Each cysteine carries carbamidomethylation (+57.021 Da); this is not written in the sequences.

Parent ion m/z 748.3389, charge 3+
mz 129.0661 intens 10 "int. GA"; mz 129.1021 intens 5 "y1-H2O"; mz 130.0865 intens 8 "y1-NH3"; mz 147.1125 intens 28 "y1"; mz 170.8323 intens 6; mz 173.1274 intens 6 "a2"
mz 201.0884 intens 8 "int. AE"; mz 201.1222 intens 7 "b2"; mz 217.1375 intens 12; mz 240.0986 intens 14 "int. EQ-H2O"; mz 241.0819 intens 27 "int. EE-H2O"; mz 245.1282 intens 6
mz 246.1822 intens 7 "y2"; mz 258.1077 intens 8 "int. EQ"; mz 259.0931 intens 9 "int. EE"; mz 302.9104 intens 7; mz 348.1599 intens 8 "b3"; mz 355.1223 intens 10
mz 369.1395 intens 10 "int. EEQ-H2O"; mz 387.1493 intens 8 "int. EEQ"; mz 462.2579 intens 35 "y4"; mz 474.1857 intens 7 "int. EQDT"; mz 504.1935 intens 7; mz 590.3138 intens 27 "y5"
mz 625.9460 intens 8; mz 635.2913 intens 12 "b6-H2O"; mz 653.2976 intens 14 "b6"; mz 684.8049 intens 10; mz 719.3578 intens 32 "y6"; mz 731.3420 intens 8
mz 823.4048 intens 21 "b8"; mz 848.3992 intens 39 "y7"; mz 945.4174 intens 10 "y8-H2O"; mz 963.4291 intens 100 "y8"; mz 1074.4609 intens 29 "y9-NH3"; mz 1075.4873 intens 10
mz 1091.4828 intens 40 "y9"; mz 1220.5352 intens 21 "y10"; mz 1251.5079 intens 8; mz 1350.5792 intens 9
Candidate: LSM(+15.99)FSALGAEEQDEEQDTVK [99%]
Mods: oxidation on M3
Calculated mass: 2241.9947 Da
Matched intensity: 85%
Backbone bonds with an ion: 13 of 19
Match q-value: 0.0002
Order not fixed by the main ion series: L1-S2, F4-A6, L7-G8, A9-E10, D17-T18

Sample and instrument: The study's record names Spodoptera frugiperda and Trichoplusia ni. Sample conditions: strain: High Five; material: cells; extract: tryptic peptides, high pH reversed-phase prefractionated; method: MaxQuant Andromeda peak list, HCD FTMS. The digesting enzyme was trypsin. Charge deconvolution was applied to those fragments whose charge was readable.